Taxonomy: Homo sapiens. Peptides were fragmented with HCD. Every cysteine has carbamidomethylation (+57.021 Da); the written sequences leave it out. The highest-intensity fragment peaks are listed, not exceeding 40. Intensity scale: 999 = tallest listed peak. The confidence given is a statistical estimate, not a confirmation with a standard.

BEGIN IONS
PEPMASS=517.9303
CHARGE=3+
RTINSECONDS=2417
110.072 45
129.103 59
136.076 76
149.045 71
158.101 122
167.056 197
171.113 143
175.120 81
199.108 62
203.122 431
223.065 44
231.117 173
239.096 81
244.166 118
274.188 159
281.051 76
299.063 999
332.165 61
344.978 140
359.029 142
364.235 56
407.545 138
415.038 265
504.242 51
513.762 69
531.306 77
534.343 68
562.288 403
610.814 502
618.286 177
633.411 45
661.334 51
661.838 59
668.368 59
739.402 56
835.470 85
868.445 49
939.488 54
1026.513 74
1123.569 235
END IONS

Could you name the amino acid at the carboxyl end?
The residue is arginine (R).

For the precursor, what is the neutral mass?
The calculation (m/z − 1.00728) × 3 returns 1550.769 Da.

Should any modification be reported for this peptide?
No reportable modification.

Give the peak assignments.
mz,ion
610.814,y11^2
203.122,a2
562.288,y10^2
1123.569,y10
231.117,b2
274.188,y2
171.113,internal-AV
407.545,y11^3
175.120,y1
531.306,y4
1026.513,y9
513.762,y9^2
199.108,internal-TP
332.165,b3
661.838,y12^2 isotope
668.368,y5
739.402,y6
939.488,y8
661.334,y12^2
868.445,y7
110.072,imm H

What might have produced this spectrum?
1. MVTPPSAEAHWAVR	99%